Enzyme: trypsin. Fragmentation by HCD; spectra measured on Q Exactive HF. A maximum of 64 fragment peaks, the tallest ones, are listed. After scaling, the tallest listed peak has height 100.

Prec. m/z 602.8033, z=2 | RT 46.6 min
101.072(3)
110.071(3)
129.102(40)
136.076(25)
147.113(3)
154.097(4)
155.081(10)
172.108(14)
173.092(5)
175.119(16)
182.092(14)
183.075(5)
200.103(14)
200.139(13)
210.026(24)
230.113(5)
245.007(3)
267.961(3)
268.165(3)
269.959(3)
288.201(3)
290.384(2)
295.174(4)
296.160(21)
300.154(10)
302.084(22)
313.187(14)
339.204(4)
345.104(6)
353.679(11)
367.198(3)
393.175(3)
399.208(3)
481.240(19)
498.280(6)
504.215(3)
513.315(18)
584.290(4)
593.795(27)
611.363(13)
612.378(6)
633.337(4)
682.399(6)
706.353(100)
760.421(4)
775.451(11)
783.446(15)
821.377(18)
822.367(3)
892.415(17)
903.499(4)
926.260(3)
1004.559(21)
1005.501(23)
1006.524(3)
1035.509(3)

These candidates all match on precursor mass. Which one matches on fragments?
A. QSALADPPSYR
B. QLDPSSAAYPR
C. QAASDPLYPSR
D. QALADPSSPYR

The answer is QALADPSSPYR, option D. Ion types: b and y; matched: 1 for A, 1 for B, 3 for C and 8 for D.

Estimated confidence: very strong
Matched peaks: 175.12 [y(1)], 706.35 [y(6)], 353.68 [y(6)^2+], 821.38 [y(7)], 892.42 [y(8)], 1005.50 [y(9)], 200.10 [b(2)], 313.19 [b(3)], 182.09 [b(2)-H2O], 183.08 [b(2)-NH3], 295.17 [b(3)-H2O], 296.16 [b(3)-NH3], 367.20 [b(4)-NH3], 481.24 [b(5)-H2O], 101.07 [a(1)], 172.11 [a(2)], 593.80 [p-H2O^2+], 300.15 [internal LAD], 136.08 [immonium Y]
Probable co-eluting peptide: EAGYTAIVSHR, charge 2, m/z 602.31; its peaks: 399.21 [y(3)], 498.28 [y(4)], 611.36 [y(5)], 682.40 [y(6)], 783.45 [y(7)]